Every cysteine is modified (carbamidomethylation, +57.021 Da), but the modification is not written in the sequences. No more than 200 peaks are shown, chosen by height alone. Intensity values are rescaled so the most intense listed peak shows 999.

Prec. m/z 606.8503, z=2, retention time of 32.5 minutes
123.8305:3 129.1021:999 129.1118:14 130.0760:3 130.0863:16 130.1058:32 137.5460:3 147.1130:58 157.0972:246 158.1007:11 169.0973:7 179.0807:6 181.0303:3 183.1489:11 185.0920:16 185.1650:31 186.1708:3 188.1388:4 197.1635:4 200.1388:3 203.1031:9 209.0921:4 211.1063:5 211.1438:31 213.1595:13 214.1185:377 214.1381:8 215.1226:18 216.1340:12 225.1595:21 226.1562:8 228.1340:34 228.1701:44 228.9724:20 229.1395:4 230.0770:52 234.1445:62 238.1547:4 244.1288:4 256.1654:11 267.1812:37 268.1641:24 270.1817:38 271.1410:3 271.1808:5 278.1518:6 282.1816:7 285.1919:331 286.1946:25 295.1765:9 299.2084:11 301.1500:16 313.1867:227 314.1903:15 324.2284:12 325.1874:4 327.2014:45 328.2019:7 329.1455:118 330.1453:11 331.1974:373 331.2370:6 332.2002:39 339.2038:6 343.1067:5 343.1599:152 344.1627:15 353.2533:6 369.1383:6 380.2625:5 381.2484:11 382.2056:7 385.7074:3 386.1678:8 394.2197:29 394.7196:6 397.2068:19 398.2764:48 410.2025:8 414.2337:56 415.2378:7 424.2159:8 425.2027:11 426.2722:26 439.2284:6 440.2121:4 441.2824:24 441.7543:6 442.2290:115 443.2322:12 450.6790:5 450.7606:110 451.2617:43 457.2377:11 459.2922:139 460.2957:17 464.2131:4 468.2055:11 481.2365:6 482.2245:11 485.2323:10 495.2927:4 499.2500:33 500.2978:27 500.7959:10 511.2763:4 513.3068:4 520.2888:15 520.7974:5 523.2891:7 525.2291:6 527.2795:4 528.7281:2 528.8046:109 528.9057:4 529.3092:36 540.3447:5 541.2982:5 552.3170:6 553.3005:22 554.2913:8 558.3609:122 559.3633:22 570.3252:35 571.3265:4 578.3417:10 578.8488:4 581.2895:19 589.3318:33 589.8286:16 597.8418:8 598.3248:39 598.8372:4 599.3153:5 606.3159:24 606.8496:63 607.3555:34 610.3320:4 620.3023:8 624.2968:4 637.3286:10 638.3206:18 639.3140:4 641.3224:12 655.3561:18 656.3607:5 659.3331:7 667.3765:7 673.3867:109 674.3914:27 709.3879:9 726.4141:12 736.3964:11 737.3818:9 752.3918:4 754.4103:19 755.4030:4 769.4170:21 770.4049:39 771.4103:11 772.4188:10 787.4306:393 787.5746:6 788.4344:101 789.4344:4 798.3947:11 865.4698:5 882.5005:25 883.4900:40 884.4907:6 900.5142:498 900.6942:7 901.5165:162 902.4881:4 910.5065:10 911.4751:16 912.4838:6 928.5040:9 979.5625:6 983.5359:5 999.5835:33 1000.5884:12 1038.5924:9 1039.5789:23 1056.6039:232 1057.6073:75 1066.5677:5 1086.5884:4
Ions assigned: a2+ 129.1021, y8+ 900.5142, y7+ 787.4306, b3+ 214.1185, y3+ 331.1974, a4+ 285.1919, b2+ 157.0972, y10+ 1056.6039, b4+ 313.1867, y8+ iso1 901.5165, internal-IND 343.1599, y4+ 459.2922, y5+ 558.3609, internal-NDV 329.1455, internal-VIND 442.2290, y8++ 450.7606, y6+ 673.3867, y10++ 528.8046, y7+ iso1 788.4344, y10+ iso1 1057.6073, parent++ 606.8496, y2+ 234.1445, y1+ 147.1130, internal-ND 230.0770, a5+ 398.2764, internal-VIN 327.2014, internal-VK 228.1701, y8++ iso1 451.2617, y8-NH3+ 883.4900, y7-NH3+ 770.4049, y3+ iso1 332.2002, internal-GVI 270.1817, y10++ iso1 529.3092, parent++ iso1 607.3555, internal-IN 228.1340, y9+ 999.5835, internal-VI-CO 185.1650, y7++ 394.2197, y6+ iso1 674.3914, y9++ 500.2978, b5+ 426.2722, a4+ iso1 286.1946, b9+ 882.5005, y4-H2O+ 441.2824, y10-NH3+ 1039.5789, y5+ iso1 559.3633, y7-H2O+ 769.4170, b8+ 754.4103, b7-NH3+ 638.3206, b3+ iso1 215.1226, y4+ iso1 460.2957, y1-NH3+ 130.0863, internal-PS 185.0920, b4+ iso1 314.1903, y10-NH3++ 520.2888, internal-IND iso1 344.1627, internal-VI 213.1595, internal-VIND iso1 443.2322, y9+ iso1 1000.5884, a8+ 726.4141, y2-H2O+ 216.1340, b2+ iso1 158.1007, internal-NDV iso1 330.1453, y7-NH3+ iso1 771.4103, internal-VGV 256.1654, internal-NDVK 457.2377, b8-H2O+ 736.3964, b7-H2O+ 637.3286, y9++ iso1 500.7959, y11++ 578.3417, y7-NH3+ iso2 772.4188, b8-NH3+ 737.3818, b4-H2O+ 295.1765, y10-H2O+ 1038.5924, parent-H2O++ 597.8418, internal-KP 226.1562, b6-NH3+ 523.2891, internal-VIN iso1 328.2019, y7++ iso1 394.7196, b9++ 441.7543, b10+ 979.5625, y8-NH3+ iso1 884.4907, b9-NH3+ 865.4698, y5-H2O+ 540.3447, y7+ iso2 789.4344, internal-IN iso1 229.1395, y11++ iso1 578.8488, y7-NH3++ 385.7074, internal-VI-CO iso1 186.1708, internal-IN-CO 200.1388
Possible sequences:
  GVGVINDVKPSK, secure
Elemental formula: C53H93N15O17
Calculated monoisotopic mass: 1211.6874 Da
Precursor mass error: -1.1 ppm
Matched intensity: 86%
Neutral mass: 1211.686 Da
Peptide ends: one end was not made by the enzyme
Stretches of unproven order: none

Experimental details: Recorded for this sample: organism: Metallosphaera javensis; material: whole cells; treatment: none (host monoculture). Cleaved with trypsin. These are HCD spectra acquired on Orbitrap Exploris 480.